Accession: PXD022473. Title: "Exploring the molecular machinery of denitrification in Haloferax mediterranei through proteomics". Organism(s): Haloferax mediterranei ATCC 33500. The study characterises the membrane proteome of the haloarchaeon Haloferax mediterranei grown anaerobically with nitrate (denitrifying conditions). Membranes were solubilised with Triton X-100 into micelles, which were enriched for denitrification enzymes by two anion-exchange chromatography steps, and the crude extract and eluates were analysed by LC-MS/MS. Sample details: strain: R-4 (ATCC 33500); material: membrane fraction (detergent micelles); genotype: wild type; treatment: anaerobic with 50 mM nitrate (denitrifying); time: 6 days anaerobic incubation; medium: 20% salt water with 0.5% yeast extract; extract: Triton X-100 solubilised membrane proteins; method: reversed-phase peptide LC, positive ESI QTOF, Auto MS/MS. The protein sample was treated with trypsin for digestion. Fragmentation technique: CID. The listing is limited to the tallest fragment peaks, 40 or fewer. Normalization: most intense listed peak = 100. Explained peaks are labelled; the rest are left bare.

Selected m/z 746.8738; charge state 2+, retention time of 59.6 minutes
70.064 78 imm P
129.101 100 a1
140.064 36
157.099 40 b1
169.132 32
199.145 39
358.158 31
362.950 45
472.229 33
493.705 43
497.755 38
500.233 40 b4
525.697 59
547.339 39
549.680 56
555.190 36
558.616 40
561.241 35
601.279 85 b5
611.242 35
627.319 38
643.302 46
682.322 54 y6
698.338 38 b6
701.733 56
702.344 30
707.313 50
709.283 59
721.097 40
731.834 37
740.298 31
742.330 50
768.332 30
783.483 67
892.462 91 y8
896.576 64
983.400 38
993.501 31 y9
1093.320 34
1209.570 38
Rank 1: [Carbamyl]-IEDVTPIPHDGTR
Confidence: 0.35